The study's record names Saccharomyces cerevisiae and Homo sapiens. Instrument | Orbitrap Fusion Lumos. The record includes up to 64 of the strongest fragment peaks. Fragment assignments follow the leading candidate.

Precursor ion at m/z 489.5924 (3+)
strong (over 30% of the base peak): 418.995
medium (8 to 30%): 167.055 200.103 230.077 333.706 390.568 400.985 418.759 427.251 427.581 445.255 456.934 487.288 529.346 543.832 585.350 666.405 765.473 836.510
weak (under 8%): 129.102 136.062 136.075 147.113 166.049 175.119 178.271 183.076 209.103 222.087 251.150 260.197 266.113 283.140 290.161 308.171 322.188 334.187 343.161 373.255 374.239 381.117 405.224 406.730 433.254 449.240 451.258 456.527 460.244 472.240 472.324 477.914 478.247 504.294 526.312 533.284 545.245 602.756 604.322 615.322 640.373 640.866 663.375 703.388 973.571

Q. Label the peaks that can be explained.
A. {"y(1)": 175.119, "y(3)": 373.255, "y(4)": 472.324, "y(5)": 529.346, "y(6)": 666.405, "y(6)++": 333.706, "y(7)": 765.473, "y(8)": 836.510, "y(8)++": 418.759, "y(9)": 973.571, "y(9)++": 487.288, "y(10)++": 543.832, "b(2)": 200.103, "b(3)": 381.117, "y(11)-H3PO4++": 585.350, "b(2)-NH3": 183.076, "b(3)-H3PO4": 283.140, "b(5)-H3PO4": 533.284, "b(6)-H3PO4": 604.322, "b(7)-H3PO4": 703.388, "b(9)-H3PO4++": 449.240, "parent-H3PO4+++": 456.934, "internal HA": 209.103, "internal LH": 251.150, "internal HAV": 308.171, "internal LHA": 322.188}

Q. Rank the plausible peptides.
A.
  AQT(+79.97)LHAVHGVVVR	0.99

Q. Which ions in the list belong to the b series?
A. b2 and b3.